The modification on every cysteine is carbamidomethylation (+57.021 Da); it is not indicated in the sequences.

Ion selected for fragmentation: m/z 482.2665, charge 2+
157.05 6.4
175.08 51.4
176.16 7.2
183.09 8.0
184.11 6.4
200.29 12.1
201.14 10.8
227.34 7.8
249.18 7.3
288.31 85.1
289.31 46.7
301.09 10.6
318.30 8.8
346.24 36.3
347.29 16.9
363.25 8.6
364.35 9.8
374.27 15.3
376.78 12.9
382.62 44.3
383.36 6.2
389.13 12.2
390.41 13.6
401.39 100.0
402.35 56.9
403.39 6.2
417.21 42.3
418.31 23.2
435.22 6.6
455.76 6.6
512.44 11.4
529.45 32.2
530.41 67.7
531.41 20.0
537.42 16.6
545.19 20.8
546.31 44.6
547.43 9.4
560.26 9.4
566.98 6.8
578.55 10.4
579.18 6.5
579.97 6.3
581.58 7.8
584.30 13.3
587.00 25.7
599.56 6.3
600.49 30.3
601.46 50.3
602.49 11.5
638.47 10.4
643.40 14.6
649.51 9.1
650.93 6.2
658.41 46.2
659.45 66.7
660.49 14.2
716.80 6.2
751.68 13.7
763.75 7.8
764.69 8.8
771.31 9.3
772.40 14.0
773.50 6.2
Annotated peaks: 175.08 -> y1, 288.31 -> y2, 401.39 -> y3, 529.45 -> y4, 600.49 -> y5, 382.62 -> y6 2+, 201.14 -> b2, 364.35 -> b3, 435.22 -> b4, 383.36 -> y3-H2O, 512.44 -> y4-NH3, 183.09 -> b2-H2O, 346.24 -> b3-H2O, 546.31 -> b5-NH3, 658.41 -> b6-H2O, 772.40 -> b7-NH3, 547.43 -> b5-NH3 isotope, 773.50 -> b7-NH3 isotope
Proposed sequence: EAYAQILR
Certainty: firm
Modifications: none
Calculated monoisotopic mass: 962.5185 Da
Mass error: -0.1 ppm
Intensity explained: 42%
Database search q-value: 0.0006
Neutral mass: 962.518 Da
Order not fixed by the main ion series: E1-A2

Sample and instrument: Species of origin: Sus scrofa domesticus. Sample details: strain: Pietrain; material: epididymal spermatozoa; health: mature fertile; fraction: gel band 15; extract: SDS extraction, SDS-PAGE in-gel tryptic digest. Proteolysis was carried out with trypsin. Peptides were fragmented with CID and the spectra were recorded on LTQ Orbitrap Velos. The fragment scans are low resolution (about ±0.5 m/z).